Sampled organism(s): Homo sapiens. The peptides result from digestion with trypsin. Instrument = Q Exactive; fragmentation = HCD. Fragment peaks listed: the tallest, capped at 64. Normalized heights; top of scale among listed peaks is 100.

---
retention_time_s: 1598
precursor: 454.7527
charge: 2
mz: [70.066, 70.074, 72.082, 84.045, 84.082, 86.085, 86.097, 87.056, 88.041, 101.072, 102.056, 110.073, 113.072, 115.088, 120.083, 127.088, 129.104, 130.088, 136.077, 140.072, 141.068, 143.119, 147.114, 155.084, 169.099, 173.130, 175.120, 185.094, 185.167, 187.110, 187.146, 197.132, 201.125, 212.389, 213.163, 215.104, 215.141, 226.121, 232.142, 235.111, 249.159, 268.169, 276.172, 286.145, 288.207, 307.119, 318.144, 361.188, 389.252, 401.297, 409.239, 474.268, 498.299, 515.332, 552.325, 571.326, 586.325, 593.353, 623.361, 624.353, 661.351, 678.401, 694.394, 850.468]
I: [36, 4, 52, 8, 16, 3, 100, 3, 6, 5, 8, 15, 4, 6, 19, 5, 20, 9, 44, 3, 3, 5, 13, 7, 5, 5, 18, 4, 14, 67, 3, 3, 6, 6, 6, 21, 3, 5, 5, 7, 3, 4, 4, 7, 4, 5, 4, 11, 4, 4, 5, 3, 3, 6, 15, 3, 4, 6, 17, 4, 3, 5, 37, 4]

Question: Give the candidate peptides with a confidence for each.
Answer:
1. DVAAYITR | 99%

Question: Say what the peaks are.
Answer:
immonium V: 72.082
immonium L/I: 86.097
a1: 88.041
immonium Y: 136.077
y1: 175.120
a2: 187.110
int IT-CO: 187.146
int IT-H2O: 197.132
b2: 215.104
int IT: 215.141
int AY: 235.111
y2: 276.172
b3: 286.145
y3: 389.252
y4: 552.325
y5: 623.361
y6: 694.394

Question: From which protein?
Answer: Alanine aminotransferase 2 (GPT2, Q8TD30), residues 162 to 169.